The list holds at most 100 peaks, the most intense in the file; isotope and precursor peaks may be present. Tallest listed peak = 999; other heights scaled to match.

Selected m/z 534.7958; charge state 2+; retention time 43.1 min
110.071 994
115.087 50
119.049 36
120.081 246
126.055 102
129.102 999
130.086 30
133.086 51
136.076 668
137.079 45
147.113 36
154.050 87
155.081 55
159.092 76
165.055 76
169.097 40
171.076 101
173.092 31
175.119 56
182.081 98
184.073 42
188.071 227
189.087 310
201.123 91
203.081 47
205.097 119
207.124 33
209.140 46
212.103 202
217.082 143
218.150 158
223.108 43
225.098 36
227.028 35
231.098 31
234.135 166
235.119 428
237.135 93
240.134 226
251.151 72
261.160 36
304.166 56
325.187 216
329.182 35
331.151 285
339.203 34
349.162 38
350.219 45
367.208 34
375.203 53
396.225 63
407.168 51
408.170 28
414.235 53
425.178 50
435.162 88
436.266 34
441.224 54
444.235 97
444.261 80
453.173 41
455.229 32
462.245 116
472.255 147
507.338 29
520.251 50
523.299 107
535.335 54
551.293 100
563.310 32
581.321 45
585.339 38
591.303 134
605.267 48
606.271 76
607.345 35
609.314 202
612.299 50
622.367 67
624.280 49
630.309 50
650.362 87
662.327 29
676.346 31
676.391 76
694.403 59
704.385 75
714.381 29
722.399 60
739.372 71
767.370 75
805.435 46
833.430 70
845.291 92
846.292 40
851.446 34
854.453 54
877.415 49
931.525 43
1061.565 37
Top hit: HPNLFIEKA
ID confidence: firm, 99%
Modifications: none | Elemental formula: C50H77N13O13 | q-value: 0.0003 | From protein: Serine/Arginine-related protein 53 (RSRC1, Q96IZ7) | Residues: 302-310 | Order not fixed by the main ion series: K8-A9
Matched peaks:
110.071  imm H
235.119  b2
331.151  b3-H2O
120.081  imm F
325.187  int(PNL)
609.314  b5
218.150  y2
472.255  int(PNLF)
591.303  b5-H2O
462.245  b4
444.235  b4-H2O
201.123  y2-NH3
704.385  b6-H2O
833.430  b7-H2O
722.399  b6
694.403  a6
375.203  int(NLF)
581.321  a5
931.525  y8
349.162  b3
585.339  int(PNLFI)
329.182  y3-H2O
607.345  y5
851.446  b7
207.124  a2
714.381  int(PNLFIE)
Probably mixed in: SEDGKIHVW/2 at m/z 535.77, with y1 205.097, b2 217.082, y2 304.166, y3 441.224, b6 630.309, b7 767.370, y7 854.453

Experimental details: Source species: Homo sapiens. The sample: material: lung tumor tissue; clinical group: non-small cell lung carcinoma; extract: MHC class I immunoprecipitation (W6/32), eluted peptides. These are peptides measured without any protease digest. Which instrument? orbitrap.